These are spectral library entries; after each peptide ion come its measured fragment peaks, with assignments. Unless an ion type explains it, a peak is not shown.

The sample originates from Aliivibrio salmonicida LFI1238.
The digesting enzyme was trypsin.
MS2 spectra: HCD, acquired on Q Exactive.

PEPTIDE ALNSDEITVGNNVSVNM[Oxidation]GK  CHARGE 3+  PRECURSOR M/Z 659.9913
651.3130 → 1000 <y6>
157.1336 → 645 <a2>
587.3151 → 633 <y6-64>
465.2130 → 333 <y4>
185.1286 → 295 <b2>
401.2148 → 183 <y4-64>
564.2811 → 178 <y5>
750.3813 → 166 <y7>
202.0823 → 161 <int NS>
351.1696 → 158 <y3>
1035.4901 → 153 <y10>
446.1516 → 150 <int NSDE>
173.1285 → 138 <int TV-28>
204.1344 → 130 <y2>
186.1238 → 115 <y2-18>
448.1862 → 109 <y4-17>
286.1149 → 109 <int GNN>
1018.4640 → 106 <y10-17>
201.1235 → 104 <int TV>
332.1090 → 101 <int SDE>
245.0769 → 98 <int DE>
630.2722 → 95 <b6>
287.1712 → 93 <y3-64>
826.3951 → 93 <b8-18>
686.3828 → 88 <y7-64>
385.1837 → 85 <int VGNN>
147.1128 → 83 <y1>
229.0933 → 80 <int NN>
317.1096 → 78 <int NSD>
228.1344 → 78 <int LN>
864.4261 → 76 <y8>
301.1508 → 76 <int NVS>
500.2848 → 75 <y5-64>
971.4924 → 75 <y10-64>
299.1715 → 73 <b3>
172.0717 → 72 <int GN>
613.2422 → 71 <b6-17>
187.1079 → 66 <y2-17>
214.1186 → 61 <int NV>
215.1391 → 57 <int IT>
203.0662 → 56 <int SD>
184.0718 → 56 <int NS-18>
262.0852 → 55 <int NM[Oxidation]>
726.3318 → 53 <b7-17>
743.3594 → 51 <b7>
844.4006 → 46 <b8>
943.4724 → 45 <b9>
612.2672 → 45 <b6-18>
197.1287 → 44 <int IT-18>
501.2304 → 43 <b5>
299.0985 → 43 <int NSD-18>
386.2048 → 41 <b4>
358.1613 → 41 <int DEI>
185.0559 → 40 <int SD-18>
634.2897 → 39 <y6-17>
Assignment confidence: 0.99

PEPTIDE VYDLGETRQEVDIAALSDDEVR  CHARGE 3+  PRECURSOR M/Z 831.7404
720.3146 → 1000 <y6>
904.4357 → 844 <y8>
235.1438 → 779 <a2>
378.1654 → 747 <b3>
975.4730 → 650 <y9>
833.3986 → 647 <y7>
274.1870 → 485 <y2>
1405.6589 → 454 <b12>
518.2567 → 422 <y4>
403.2293 → 354 <y3>
175.1188 → 300 <y1>
263.1386 → 289 <b2>
633.2831 → 278 <y5>
201.1231 → 252 <int LS>
1116.0420 → 251 <y20^2>
1001.9866 → 233 <y18^2>
703.3347 → 221 <b12^2>
1088.5575 → 187 <y10>
1203.5844 → 181 <y11>
229.1181 → 157 <int DL>
279.0972 → 157 <int YD>
1058.5292 → 153 <y19^2>
1191.5591 → 145 <b10>
300.1550 → 114 <int LGE>
908.9542 → 111 <y16^2>
596.2842 → 91 <b10^2>
185.1283 → 83 <int IA>
245.0766 → 71 <int DE>
392.1811 → 70 <int YDL>
1290.6342 → 69 <b11>
463.2542 → 68 <a4>
257.1600 → 66 <y2-17>
491.2498 → 66 <b4>
256.1651 → 60 <int IAA>
515.2557 → 57 <int ETRQ>
934.4610 → 54 <b8>
1197.5730 → 51 <y21^2>
447.1348 → 49 <int SDDE>
815.3929 → 47 <y7-18>
1107.5332 → 47 <y20-17^2>
694.3271 → 45 <b12-18^2>
1302.6544 → 44 <y12>
217.0816 → 44 <int DE-28>
318.0928 → 44 <int SDD>
173.1283 → 44 <int LS-28>
286.1391 → 43 <int DLG>
886.4222 → 42 <y8-18>
251.1022 → 42 <int YD-28>
702.3111 → 42 <y6-18>
371.1921 → 41 <int DIAA>
344.1447 → 40 <int EVD>
1163.5649 → 40 <a10>
328.1859 → 38 <int VDI>
1518.7449 → 37 <b13>
993.4781 → 35 <y18-17^2>
360.1029 → 35 <int DDE>
183.1127 → 34 <int LS-18>
957.4597 → 33 <y9-18>
1660.8158 → 33 <b15>
973.4767 → 31 <y17^2>
385.2216 → 31 <y3-18>
1062.5192 → 31 <b9>
677.3138 → 30 <b6>
1589.7764 → 29 <b14>
215.1025 → 28 <int VD>
Assignment confidence: 0.99

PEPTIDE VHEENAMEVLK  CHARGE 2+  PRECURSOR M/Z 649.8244
129.1025 → 1000 <y1-18>
237.1345 → 565 <b2>
110.0716 → 382 <immonium H>
147.1128 → 301 <y1>
600.2905 → 238 <y10^2>
130.0865 → 168 <y1-17>
260.1970 → 146 <y2>
209.1396 → 134 <a2>
1062.5137 → 131 <y9>
366.1776 → 92 <b3>
102.0555 → 84 <immonium E>
940.3827 → 73 <b8>
104.0533 → 68 <immonium M>
101.1077 → 56 <immonium K>
680.2982 → 52 <b6>
359.2650 → 48 <y3>
1039.4519 → 21 <b9>
933.4637 → 21 <y8>
488.3069 → 17 <y4>
Assignment confidence: 0.99

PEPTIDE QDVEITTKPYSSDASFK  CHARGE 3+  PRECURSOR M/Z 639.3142
1001.4564 → 1000 <y9>
230.1497 → 252 <int TK>
326.1344 → 246 <b3-17>
229.1180 → 237 <int VE>
226.0820 → 225 <b2-18>
454.1929 → 212 <b4-18>
342.2019 → 210 <int VEI>
741.3394 → 207 <y7>
244.0925 → 195 <b2>
452.2501 → 194 <y4>
215.1388 → 170 <int IT>
233.1283 → 161 <int PY-28>
567.2776 → 157 <y5>
904.4039 → 149 <y8>
227.0660 → 139 <b2-17>
147.1127 → 137 <y1>
501.2324 → 136 <y9^2>
565.2783 → 133 <y10^2>
294.1809 → 115 <y2>
197.1283 → 115 <int IT-18>
722.8676 → 114 <y13^2>
666.3234 → 111 <y12^2>
633.3109 → 110 <prec-18^3>
455.1733 → 109 <b4-17>
325.1505 → 106 <b3-18>
343.1612 → 104 <b3>
381.2126 → 94 <y3>
654.3079 → 80 <y6>
136.0756 → 79 <immonium Y>
212.1391 → 78 <int TK-18>
243.1335 → 76 <int EI>
261.1229 → 75 <int PY>
983.4460 → 71 <y9-18>
787.3909 → 71 <b7>
331.1971 → 64 <int TTK>
1129.5493 → 63 <y10>
344.1455 → 60 <int DVE>
201.1232 → 58 <int VE-28>
216.0977 → 57 <a2>
550.2135 → 55 <int PYSSD>
668.3256 → 48 <b6-18>
187.1077 → 46 <int DV-28>
1230.5966 → 45 <y11>
215.1024 → 45 <int DV>
185.0922 → 45 <int TT-18>
348.1549 → 42 <int PYS>
769.3727 → 40 <b7-18>
836.9260 → 39 <y15^2>
175.1075 → 39 <int TT-28>
897.4639 → 37 <b8-18>
472.2048 → 36 <b4>
778.3825 → 36 <y14-18^2>
203.1026 → 35 <int TT>
615.8057 → 34 <y11^2>
Assignment confidence: 0.99